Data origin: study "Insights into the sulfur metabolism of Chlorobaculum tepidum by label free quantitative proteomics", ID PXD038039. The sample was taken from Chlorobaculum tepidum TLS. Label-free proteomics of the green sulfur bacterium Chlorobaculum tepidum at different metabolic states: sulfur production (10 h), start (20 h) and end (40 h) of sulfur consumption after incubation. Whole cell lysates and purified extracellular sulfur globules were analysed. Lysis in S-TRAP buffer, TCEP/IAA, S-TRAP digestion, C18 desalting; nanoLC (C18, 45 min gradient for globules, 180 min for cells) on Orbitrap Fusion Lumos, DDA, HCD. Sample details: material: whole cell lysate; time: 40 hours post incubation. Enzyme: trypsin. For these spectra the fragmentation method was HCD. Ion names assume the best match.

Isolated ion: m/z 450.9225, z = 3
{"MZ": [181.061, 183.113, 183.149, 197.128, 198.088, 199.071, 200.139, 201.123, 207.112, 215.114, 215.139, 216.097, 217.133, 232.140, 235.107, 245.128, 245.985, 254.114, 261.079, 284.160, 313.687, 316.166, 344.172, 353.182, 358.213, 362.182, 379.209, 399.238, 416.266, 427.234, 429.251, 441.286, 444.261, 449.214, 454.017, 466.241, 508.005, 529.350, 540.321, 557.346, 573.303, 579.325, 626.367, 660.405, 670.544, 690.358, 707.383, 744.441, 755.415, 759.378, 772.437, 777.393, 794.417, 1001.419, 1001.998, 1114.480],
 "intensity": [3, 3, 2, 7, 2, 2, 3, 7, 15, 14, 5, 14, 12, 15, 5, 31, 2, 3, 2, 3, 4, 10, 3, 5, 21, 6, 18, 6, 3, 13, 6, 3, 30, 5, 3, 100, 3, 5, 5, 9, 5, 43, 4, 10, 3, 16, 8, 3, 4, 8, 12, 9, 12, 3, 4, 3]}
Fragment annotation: b(2)-NH3+ (183.113), SQ-H2O internal (198.088), b(2)+ (200.139), IS internal (201.123), SF-CO internal (207.112), y(2)-NH3+ (215.114), SQ internal (216.097), PF-CO internal (217.133), y(2)+ (232.140), SF internal (235.107), PF internal (245.128), b(6)-H2O++ (313.687), APF internal (316.166), PFI internal (358.213), y(3)-NH3+ (362.182), y(3)+ (379.209), a(4)+ (416.266), b(4)-NH3+ (427.234), APFI internal (429.251), b(4)+ (444.261), y(4)-NH3+ (449.214), y(4)+ (466.241), a(5)+ (529.350), b(5)-NH3+ (540.321), b(5)+ (557.346), PFISQ internal (573.303), y(5)+ (579.325), b(6)-H2O+ (626.367), y(6)-NH3+ (690.358), y(6)+ (707.383), a(7)+ (744.441), b(7)-NH3+ (755.415), b(7)+ (772.437), y(7)-NH3+ (777.393), y(7)+ (794.417)
Shortlist:
- KAPFISQISFGR, near certain, 99%
Formula: C63H99N17O16
Calculated mass: 1349.7456 Da
Explained intensity: 85%
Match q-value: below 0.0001
Protein match: Chlorophyllide reductase subunit Z (bchZ, Q8KAN1)
Location: 430-441
Observed mass: 1349.746 Da
Order not fixed by the main ion series: K1-A2, P3-F4, G11-R12